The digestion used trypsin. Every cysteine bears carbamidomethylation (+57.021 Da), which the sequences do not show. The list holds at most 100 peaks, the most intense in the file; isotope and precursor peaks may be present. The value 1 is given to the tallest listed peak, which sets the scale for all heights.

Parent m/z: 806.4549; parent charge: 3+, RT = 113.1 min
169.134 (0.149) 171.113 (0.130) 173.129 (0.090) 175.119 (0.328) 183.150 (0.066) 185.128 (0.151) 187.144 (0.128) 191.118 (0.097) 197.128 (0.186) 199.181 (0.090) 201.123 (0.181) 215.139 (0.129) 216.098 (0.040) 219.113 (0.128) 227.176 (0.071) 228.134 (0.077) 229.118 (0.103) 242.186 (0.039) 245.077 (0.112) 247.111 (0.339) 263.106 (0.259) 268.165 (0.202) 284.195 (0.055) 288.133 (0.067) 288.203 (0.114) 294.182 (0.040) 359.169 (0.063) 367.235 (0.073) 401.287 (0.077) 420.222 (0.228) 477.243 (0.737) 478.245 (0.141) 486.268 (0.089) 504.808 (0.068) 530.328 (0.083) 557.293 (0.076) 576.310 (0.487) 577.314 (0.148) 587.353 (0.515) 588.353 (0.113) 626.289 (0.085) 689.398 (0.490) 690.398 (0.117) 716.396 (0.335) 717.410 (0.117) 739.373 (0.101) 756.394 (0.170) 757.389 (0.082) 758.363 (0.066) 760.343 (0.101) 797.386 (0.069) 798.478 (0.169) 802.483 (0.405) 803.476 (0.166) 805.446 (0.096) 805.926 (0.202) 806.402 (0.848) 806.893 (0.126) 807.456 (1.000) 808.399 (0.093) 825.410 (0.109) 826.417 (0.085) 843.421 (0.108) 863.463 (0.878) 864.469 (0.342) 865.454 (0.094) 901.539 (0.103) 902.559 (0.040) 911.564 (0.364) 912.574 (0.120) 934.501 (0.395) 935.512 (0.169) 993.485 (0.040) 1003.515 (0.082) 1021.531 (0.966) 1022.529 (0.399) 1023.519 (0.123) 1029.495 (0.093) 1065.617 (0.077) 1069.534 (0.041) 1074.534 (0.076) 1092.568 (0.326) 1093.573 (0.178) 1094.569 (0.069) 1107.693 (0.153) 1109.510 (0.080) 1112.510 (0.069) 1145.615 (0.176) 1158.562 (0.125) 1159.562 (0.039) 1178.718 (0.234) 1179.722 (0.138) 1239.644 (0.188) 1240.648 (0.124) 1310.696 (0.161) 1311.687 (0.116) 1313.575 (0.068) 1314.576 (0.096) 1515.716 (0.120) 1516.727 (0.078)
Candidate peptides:
1. IKITNIDIPVAFASAFEGEIIR: very high, 99%
Chemical formula: C112H181N27O32 | Calculated mass: 2416.3366 Da | Share of listed intensity explained: 49% | Backbone bonds with an ion: 16 of 21 | Neutral mass: 2416.343 Da | Residues the ladder does not order: I1-K2, I3-D7
Peak identities:
mz,ion
175.119,y1 +R
288.203,y2 +I
401.287,y3 +I
530.328,y4 +E
587.353,y5 +G
294.182,y5^2+
716.396,y6 +E
863.463,y7 +F
934.501,y8 +A
1021.531,y9 +S
1092.568,y10 +A
1239.644,y11 +F
1310.696,y12 +A
242.186,b2 +IK
798.478,b7
911.564,b8 +I
504.808,b9^2+ +P
1107.693,b10 +V
1178.718,b11 +A
1003.515,y9-18
1023.519,y19-17^2+
169.134,b3-18^2+
171.113,internal VA
187.144,internal IT-28
191.118,internal AF-28
197.128,internal PV
199.181,internal II-28
201.123,internal ID-28
215.139,internal IT
216.098,internal TN
219.113,internal AF
227.176,internal II
228.134,internal NI
229.118,internal ID
268.165,internal PVA
588.353,y5 13C
864.469,y7 13C
912.574,b8 13C
935.512,y8 13C
1022.529,y9 13C
1093.573,y10 13C
1094.569,y10 13C2
1179.722,b11 13C
1240.648,y11 13C
Likely interfering peptide: QALSDAGLSLSDIDEVILVGGSTR/3 at m/z 806.09, with y4 420.222, y5 477.243, y6 576.310, y7 689.398, b8 756.394, y8 802.483, b9 843.421, y11 1145.615, b12 1158.562, b15 1515.716